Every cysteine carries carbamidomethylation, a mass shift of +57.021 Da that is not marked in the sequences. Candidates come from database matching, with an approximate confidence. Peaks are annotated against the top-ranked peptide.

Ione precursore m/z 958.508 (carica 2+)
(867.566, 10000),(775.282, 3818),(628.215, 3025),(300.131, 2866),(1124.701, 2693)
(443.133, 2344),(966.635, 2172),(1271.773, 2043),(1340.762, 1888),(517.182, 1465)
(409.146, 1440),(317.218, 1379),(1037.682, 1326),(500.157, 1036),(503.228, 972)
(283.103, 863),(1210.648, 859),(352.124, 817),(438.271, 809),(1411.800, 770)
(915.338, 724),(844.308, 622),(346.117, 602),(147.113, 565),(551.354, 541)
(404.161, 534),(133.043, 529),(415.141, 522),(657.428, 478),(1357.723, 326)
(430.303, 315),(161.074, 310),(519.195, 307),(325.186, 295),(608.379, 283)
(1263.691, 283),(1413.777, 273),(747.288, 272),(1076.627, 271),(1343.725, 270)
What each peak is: 147.11 -> y1, 317.22 -> y3, 430.30 -> y4, 657.43 -> y6, 867.57 -> y8, 966.64 -> y9, 1124.70 -> y11, 1271.77 -> y12, 300.13 -> b4, 517.18 -> b6, 283.10 -> b4-NH3, 443.13 -> b5-NH3, 500.16 -> b6-NH3, 628.22 -> b7-NH3, 775.28 -> b8-NH3, 325.19 -> PLN internal, 346.12 -> CGQ internal, 438.27 -> PLNL internal, 551.35 -> PLNLI internal, 608.38 -> PLNLIG internal, 133.04 -> imm. C(cam)
Best match: QGGGCGQFSAVPLNLIGLK
Match probability: 0.99
Formula: C84H138N24O25S
Theoretical neutral mass: 1914.9986 Da
From protein: Phosphoserine aminotransferase (PSAT1, Q9Y617)
Protein positions: 76-94
Organism: Homo sapiens
Precursor neutral mass: 1915.001 Da
Residues the ladder does not order: Q1-G4, C5-G6, S9-A10, P12-L13, N14-L15, G17-L18

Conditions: Sample: Homo sapiens. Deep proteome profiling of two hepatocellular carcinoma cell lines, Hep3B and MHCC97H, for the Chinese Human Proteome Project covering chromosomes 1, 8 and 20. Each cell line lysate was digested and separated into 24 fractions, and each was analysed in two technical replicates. The sample: run type: fraction series; strain: Hep3B; material: cells; health: hepatocellular carcinoma; method: Q Exactive, data-dependent LC-MS/MS; fraction: fraction 18. Peptide fragmentation: HCD.